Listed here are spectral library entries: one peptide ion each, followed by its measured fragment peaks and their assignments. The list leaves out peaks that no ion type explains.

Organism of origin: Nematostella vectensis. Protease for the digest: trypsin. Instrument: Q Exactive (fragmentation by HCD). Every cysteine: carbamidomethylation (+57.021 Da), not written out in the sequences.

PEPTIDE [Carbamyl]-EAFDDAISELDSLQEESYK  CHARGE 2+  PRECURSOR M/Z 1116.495
173.056:30 [b1] 185.129:8 [AI internal] 244.092:43 [b2] 310.174:9 [y2] 334.140:11 [AFD internal] 378.129:14 [FDD internal]
391.161:33 [b3] 397.206:11 [y3] 449.166:72 [AFDD internal] 526.258:10 [y4] 621.212:52 [b5] 655.293:12 [y5]
692.249:68 [b6] 783.358:29 [y6] 805.336:10 [b7] 896.436:11 [y7] 983.462:15 [y8] 1098.496:42 [y9]
1211.597:23 [y10] 1340.622:16 [y11] 1427.641:100 [y12] 1540.749:29 [y13]
Confidence in the match: 90%

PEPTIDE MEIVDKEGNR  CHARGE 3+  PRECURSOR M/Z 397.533
84.045:8 [imm. E-H2O] 84.081:28 [imm. K-NH3] 86.097:100 [imm. L/I] 101.108:1 [imm. K] 102.055:8 [imm. E] 104.053:51 [imm. M]
129.112:1 [imm. R] 175.118:6 [y1] 185.165:15 [IV-CO internal] 213.158:2 [IV internal] 215.139:18 [EI-CO internal] 225.123:2 [EI-H2O internal]
233.096:26 [a2] 243.135:9 [EI internal] 244.129:6 [DK internal] 261.090:13 [b2] 272.138:1 [y2-NH3] 302.163:11 [y5^2+]
315.166:4 [KEG internal] 346.184:16 [y3] 359.677:10 [y6^2+] 409.212:20 [y7^2+] 456.750:2 [y8-H2O^2+] 457.219:2 [y4-H2O]
465.754:17 [y8^2+] 475.226:17 [y4] 521.271:15 [y9-H2O^2+] 530.273:7 [y9^2+] 603.321:14 [y5] 718.349:23 [y6]
817.415:12 [y7]
Confidence in the match: 99%

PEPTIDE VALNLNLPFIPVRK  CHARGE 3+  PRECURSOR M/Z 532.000
120.081:59 [imm. F] 129.102:18 [y1-H2O] 130.086:6 [y1-NH3] 143.118:44 [a2] 147.113:10 [y1] 157.133:10 [AL-CO internal]
171.113:41 [b2] 185.128:7 [AL internal] 197.128:4 [PV internal] 200.139:26 [LN-CO internal] 217.134:17 [PF-CO internal] 228.134:71 [LN internal]
233.165:19 [FI-CO internal] 245.128:21 [PF internal] 250.172:13 [y4^2+] 261.160:7 [FI internal] 284.196:5 [b3] 299.172:11 [ALN internal]
303.213:4 [y2] 341.218:12 [LNL internal] 342.176:13 [NLN internal] 358.212:4 [LPF internal] 398.239:8 [b4] 412.256:5 [ALNL internal]
428.774:27 [y7^2+] 455.261:13 [LNLN internal] 482.308:8 [y4-NH3] 485.317:5 [y8^2+] 499.335:92 [y4] 608.342:5 [b6-NH3]
612.421:16 [y5] 625.368:6 [b6] 655.902:3 [y11^2+] 712.444:3 [y12^2+] 712.945:3 [y12^2+ iso1] 721.417:5 [b7-NH3]
738.448:8 [b7] 759.487:16 [y6] 817.492:7 [b8-H2O] 835.501:7 [b8] 839.512:5 [y7-NH3] 856.539:100 [y7]
969.621:13 [y8] 1083.661:10 [y9]
Confidence in the match: 99%

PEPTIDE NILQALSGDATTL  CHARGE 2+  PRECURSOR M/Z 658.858
101.071:4 [imm. Q] 132.102:27 [y1] 157.133:7 [AL-CO internal] 175.107:5 [TT-CO internal] 183.113:10 [LS-H2O internal] 185.092:8 [TT-H2O internal]
185.128:6 [AL internal] 199.180:3 [IL-CO internal] 200.102:3 [QA internal] 200.139:100 [a2] 201.123:4 [LS internal] 203.103:12 [TT internal]
215.139:13 [y2-H2O] 227.175:3 [IL internal] 228.134:78 [b2] 233.149:60 [y2] 242.150:13 [LQ internal] 244.093:2 [GDA internal]
260.087:9 [SGD internal] 272.160:4 [ALS internal] 313.186:14 [LQA internal] 313.222:3 [a3] 316.186:2 [y3-H2O] 331.125:6 [SGDA internal]
334.195:4 [y3] 341.218:28 [b3] 345.140:3 [GDAT internal] 355.234:2 [ILQ internal] 426.268:3 [ILQA internal] 469.277:8 [b4]
512.320:3 [a5] 523.289:10 [b5-NH3] 540.314:26 [b5] 625.404:3 [a6] 636.373:4 [b6-NH3] 646.302:5 [y7-H2O]
653.399:9 [b6] 664.311:3 [y7] 740.425:4 [b7] 912.466:4 [b9] 983.504:3 [b10]
Confidence in the match: 99%